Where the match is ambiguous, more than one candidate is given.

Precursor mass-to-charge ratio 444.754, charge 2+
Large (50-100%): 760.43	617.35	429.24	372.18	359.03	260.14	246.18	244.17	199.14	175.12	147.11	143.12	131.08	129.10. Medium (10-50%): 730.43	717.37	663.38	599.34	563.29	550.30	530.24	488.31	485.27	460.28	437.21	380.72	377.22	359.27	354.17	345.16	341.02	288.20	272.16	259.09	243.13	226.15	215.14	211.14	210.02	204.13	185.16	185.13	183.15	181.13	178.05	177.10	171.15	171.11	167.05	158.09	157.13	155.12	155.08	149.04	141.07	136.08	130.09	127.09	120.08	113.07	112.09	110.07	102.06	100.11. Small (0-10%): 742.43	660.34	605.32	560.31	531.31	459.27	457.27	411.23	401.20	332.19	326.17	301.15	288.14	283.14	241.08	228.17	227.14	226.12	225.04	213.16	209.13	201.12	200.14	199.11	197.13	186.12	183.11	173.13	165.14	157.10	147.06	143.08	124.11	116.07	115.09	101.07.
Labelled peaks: 102.06 imm. E, 129.10 y1-H2O, 130.09 y1-NH3, 131.08 a1, 147.11 y1, 228.17 y2-H2O, 244.17 a2, 246.18 y2, 272.16 b2, 354.17 internal-LEE-H2O, 359.27 y3, 372.18 internal-LEE, 401.20 b3, 488.31 y4, 530.24 b4, 599.34 y5-H2O, 617.35 y5, 730.43 y6
Possible peptides:
1. (+57.02)-TLEEIVK 85%
Modified residues: carbamidomethylation on the N-terminus
Elemental formula: C39H69N9O14
Monoisotopic mass: 887.4964 Da
Bonds covered: 6 of 6
Order not fixed by the main ion series: none

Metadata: The enzyme used for digestion was trypsin. The peptide ions were fragmented by HCD; the mass spectrometer was Q Exactive.